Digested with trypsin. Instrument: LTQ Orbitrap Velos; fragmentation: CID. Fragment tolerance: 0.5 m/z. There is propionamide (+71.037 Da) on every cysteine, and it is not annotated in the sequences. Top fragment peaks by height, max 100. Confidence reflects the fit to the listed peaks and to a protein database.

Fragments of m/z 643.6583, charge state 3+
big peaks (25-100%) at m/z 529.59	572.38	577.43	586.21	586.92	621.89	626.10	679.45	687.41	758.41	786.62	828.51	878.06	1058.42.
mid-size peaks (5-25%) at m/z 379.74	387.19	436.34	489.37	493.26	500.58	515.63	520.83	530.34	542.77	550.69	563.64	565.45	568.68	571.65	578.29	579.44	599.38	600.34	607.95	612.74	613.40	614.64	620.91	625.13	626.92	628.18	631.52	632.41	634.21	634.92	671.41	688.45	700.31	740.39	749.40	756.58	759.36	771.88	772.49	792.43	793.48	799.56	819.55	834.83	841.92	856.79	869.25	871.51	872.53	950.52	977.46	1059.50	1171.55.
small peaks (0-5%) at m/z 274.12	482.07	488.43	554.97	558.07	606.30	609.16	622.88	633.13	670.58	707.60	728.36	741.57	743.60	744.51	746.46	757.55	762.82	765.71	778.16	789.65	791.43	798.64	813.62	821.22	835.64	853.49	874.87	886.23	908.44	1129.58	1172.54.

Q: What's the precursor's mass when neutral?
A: 1927.953 Da = 3 × (m/z − 1.00728).

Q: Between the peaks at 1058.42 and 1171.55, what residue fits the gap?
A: A residue mass of 113.08, that of leucine or isoleucine (L/I), matches the observed gap of 113.13.

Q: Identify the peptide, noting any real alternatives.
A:
1. GTDIYHNAWIADGQIVR [0.99]

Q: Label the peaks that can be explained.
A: y5 at 572.38, y6 at 687.41, y7 at 758.41, y8 at 871.51, y8^2 at 436.34, b4 at 387.19, b9 at 1058.42, b10 at 1171.55, b10^2 at 586.21, b12^2 at 679.45, b16^2 at 878.06, y7-H2O at 740.39, b10-H2O^2 at 577.43, y9^2 or b9^2 at 529.59, y11^2 or b11^2 at 621.89, b14^2 or y13^2 at 771.88, b15-H2O^2 or y14-H2O^2 at 819.55, y14^2 or b15^2 at 828.51, y6 isotope at 688.45, y7-H2O isotope at 741.57, y7 isotope at 759.36, y8 isotope at 872.53, b9 isotope at 1059.50, b10 isotope at 1172.54

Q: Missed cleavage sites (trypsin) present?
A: Missed cleavages: none.